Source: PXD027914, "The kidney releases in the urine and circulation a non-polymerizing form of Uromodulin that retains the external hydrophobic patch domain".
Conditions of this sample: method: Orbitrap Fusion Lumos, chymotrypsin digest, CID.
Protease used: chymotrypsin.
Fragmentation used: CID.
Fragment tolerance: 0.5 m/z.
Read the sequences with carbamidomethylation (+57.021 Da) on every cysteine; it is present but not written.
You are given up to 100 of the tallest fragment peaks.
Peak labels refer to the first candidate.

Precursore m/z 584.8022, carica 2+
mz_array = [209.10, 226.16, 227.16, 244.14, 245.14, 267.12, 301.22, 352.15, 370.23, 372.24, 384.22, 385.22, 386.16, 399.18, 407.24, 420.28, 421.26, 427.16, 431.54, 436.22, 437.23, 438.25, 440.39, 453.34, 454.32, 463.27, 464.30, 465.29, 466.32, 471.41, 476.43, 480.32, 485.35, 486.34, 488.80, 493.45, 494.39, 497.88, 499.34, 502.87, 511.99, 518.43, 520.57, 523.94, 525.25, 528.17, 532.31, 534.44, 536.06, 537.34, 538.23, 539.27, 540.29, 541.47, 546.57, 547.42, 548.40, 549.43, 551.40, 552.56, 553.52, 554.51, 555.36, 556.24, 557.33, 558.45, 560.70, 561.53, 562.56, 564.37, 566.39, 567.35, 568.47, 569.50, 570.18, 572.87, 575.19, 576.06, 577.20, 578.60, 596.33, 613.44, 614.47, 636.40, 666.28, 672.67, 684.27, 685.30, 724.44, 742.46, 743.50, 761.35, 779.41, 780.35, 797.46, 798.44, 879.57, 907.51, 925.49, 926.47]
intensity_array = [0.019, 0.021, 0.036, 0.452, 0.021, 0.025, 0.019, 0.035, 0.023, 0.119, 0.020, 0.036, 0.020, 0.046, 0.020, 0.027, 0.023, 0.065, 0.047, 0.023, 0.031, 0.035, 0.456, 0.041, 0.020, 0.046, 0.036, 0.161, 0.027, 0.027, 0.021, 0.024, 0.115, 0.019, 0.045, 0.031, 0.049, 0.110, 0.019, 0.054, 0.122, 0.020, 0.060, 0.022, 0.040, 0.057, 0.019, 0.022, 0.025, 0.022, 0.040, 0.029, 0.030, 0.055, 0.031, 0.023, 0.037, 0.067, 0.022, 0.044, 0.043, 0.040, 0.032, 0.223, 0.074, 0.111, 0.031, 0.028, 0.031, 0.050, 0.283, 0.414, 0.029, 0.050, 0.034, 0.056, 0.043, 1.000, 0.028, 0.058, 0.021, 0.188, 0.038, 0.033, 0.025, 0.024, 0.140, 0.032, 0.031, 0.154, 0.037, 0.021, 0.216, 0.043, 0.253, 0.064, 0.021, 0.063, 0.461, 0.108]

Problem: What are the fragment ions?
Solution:
226.16 y2-H2O
227.16 y2-NH3
244.14 y2
372.24 y3
427.16 b4
440.39 y7++
485.35 y4
486.34 y4 isotope
497.88 y8++
511.99 b9++
538.23 b5-H2O
556.24 b5
557.33 b5 isotope
576.06 precursor-H2O++
613.44 y5
614.47 y5 isotope
666.28 b6-H2O
684.27 b6
685.30 b6 isotope
724.44 y6-H2O
742.46 y6
743.50 y6 isotope
779.41 b7-H2O
797.46 b7
798.44 b7 isotope
879.57 y7
907.51 b8-H2O
925.49 b8
926.47 b8 isotope

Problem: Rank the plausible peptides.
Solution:
1. SSDHEKLKPQ - firm, 99%

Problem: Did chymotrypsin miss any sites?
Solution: 1, C-terminal to L7.